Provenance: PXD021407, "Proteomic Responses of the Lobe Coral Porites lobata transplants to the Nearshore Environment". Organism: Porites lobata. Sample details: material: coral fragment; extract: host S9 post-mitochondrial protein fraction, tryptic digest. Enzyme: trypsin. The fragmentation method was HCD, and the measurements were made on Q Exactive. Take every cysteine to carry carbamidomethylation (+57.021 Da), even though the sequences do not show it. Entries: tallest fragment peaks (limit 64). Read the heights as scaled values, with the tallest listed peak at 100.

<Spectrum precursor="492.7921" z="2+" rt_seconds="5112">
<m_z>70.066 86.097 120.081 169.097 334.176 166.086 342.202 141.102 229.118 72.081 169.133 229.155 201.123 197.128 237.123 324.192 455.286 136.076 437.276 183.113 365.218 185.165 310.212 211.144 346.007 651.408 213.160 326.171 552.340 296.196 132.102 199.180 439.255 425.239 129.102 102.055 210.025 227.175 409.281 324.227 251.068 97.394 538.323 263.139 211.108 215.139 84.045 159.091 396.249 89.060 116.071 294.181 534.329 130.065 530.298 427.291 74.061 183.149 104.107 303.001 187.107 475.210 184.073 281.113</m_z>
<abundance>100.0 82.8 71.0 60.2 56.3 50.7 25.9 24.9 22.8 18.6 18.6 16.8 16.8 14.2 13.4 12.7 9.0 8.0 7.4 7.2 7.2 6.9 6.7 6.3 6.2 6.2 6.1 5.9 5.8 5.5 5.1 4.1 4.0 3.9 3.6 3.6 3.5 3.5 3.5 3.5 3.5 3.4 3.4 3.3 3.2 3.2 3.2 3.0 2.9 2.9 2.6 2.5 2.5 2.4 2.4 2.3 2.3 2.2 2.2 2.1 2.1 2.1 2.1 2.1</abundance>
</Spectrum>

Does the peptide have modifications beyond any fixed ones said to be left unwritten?
Modifications to report: none.

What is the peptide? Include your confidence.
EVILPVPAF, 99%

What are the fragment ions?
70.066: P immonium, 86.097: L/I immonium, 120.081: F immonium, 169.097: int PA, 334.176: y_3, 166.086: y_1, 342.202: b_3, 141.102: int PA-CO, 229.118: b_2, 72.081: V immonium, 169.133: int PV-CO, 201.123: a_2, 197.128: int PV, 237.123: y_2, 324.192: b_3-H2O, 455.286: b_4, 437.276: b_4-H2O, 365.218: int PVPA, 185.165: int VI-CO, 310.212: int LPV, 211.144: int LP, 651.408: b_6, 213.160: int VI, 552.340: b_5, 199.180: int IL-CO, 102.055: a_1, 227.175: int IL, 324.227: int ILP, 211.108: b_2-H2O, 84.045: E-H2O immonium, 294.181: int PVP, 534.329: b_5-H2O, 530.298: y_5, 427.291: a_4, 183.149: int LP-CO

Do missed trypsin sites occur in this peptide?
No missed sites.

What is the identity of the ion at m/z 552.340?
Ion b_5 is the peak at m/z 552.340: the first 5 residues (EVILP), charge 1+.